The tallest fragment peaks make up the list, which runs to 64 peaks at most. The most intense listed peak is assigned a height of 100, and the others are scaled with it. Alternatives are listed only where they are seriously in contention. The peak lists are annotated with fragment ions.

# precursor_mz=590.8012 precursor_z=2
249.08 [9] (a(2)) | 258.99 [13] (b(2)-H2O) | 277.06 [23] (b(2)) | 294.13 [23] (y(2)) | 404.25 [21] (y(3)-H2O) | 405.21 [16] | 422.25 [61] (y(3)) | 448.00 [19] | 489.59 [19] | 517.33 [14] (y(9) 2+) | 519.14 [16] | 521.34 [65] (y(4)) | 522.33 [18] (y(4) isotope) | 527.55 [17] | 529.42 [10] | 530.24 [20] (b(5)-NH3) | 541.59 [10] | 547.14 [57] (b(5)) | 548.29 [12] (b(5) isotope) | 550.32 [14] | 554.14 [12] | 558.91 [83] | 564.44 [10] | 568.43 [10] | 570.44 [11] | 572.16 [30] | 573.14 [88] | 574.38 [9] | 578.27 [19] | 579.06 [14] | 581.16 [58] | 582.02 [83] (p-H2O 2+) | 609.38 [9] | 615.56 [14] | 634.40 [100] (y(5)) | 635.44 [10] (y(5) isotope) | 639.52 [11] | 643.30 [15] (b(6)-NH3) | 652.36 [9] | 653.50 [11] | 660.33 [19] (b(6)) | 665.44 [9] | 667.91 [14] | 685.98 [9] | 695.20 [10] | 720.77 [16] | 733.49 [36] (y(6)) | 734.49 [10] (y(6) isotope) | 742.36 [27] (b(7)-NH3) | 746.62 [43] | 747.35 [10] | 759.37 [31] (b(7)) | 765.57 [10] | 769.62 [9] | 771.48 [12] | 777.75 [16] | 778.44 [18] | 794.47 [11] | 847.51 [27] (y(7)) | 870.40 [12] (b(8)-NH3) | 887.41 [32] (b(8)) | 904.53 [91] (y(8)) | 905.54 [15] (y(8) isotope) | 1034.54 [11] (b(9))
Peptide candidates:
1. M[+15.9949]EGNVLVQFK (prob. 0.90)
Chemical formula: C52H85N13O16S | Explained intensity: 55% | Cleavages seen: 9 of 9 | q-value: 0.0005 | Stretches of unproven order: none

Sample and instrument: Sample details: run type: fraction series; organism: Methanosaeta and Candidatus Velamenicoccus archaeovorus (enrichment culture); material: cells; medium: methanogenic medium with limonene as carbon source; fraction: gel slice 10. The peptides come from proteins digested with trypsin. Precursors were fragmented using CID; instrument: LTQ Orbitrap Velos. Fragment masses are of low resolution, good to about 0.5 m/z.